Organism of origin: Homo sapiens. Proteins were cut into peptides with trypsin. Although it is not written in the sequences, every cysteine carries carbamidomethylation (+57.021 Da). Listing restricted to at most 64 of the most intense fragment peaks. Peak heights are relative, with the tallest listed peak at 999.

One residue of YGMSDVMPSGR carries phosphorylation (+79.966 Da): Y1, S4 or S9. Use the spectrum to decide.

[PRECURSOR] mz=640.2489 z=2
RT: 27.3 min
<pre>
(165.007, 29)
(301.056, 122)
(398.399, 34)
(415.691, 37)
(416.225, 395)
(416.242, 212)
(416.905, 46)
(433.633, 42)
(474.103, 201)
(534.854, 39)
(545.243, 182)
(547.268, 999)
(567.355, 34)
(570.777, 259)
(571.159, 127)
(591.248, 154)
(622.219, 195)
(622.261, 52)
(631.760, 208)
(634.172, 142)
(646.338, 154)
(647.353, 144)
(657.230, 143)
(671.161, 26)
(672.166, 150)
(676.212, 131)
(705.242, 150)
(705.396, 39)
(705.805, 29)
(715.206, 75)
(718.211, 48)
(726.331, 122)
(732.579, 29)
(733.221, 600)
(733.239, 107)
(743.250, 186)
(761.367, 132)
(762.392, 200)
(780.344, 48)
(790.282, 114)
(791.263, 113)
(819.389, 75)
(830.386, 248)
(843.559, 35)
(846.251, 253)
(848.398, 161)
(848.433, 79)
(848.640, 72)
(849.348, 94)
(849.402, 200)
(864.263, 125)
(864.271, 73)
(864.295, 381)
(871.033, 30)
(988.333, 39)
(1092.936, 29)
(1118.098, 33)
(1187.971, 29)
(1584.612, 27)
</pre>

The site is Y1, that is, Y[Phospho]GMSDVMPSGR. The fragment evidence, b2 at 301.056 and y8 at 848.398, agrees with Y1 but not with S4. Modification at Y1 explains y4 at 416.225, y5 at 547.268 and b6 at 733.221; modification at S9 does not.

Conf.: 0.99
What each peak is: y5 547.268, b6 733.221, y4 416.225, b7-H2O 846.251, y8-H2O 830.386, y8 848.398, precursor-H3PO4²⁺ 591.248, y6 646.338, y7 761.367, b7 864.263, b2 301.056, b6-H2O 715.206, y8-H2O²⁺ 415.691